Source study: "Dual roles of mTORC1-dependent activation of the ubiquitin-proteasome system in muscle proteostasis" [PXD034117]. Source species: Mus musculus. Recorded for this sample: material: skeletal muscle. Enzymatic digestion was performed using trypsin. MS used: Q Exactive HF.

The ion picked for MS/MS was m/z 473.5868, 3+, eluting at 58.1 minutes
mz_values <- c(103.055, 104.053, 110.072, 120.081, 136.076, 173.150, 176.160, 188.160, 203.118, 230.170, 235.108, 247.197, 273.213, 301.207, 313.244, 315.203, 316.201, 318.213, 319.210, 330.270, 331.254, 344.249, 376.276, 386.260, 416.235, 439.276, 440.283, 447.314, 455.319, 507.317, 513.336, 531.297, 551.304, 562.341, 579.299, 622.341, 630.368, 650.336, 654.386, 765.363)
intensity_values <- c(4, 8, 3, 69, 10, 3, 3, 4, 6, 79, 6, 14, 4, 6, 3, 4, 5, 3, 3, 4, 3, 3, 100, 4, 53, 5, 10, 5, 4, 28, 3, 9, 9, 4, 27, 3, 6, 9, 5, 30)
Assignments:
y1: 376.276
y2: 507.317
y3: 654.386
b1: 301.207
b2: 416.235
b3: 579.299
b4: 650.336
b5: 765.363
a1: 273.213
a3: 551.304
a4: 622.341
internal YA: 235.108
imm M: 104.053
imm F: 120.081
imm Y: 136.076
intact tag: 230.170
Top candidate: [+229.1629]-ADYADFMK[+229.1629]
Confidence in the match: 99%
Other contenders: none found
Mods: a TMT 6/10/11-plex tag on the N-terminus and a TMT 6/10/11-plex tag on K8; Mass error: +4.8 ppm; Backbone bonds with an ion: 7 of 7; Protein match: Nebulin (Neb, A0A571BF58); Residues: 1921-1928; Protein's organism: Mus musculus; Residues whose order the peaks leave open: none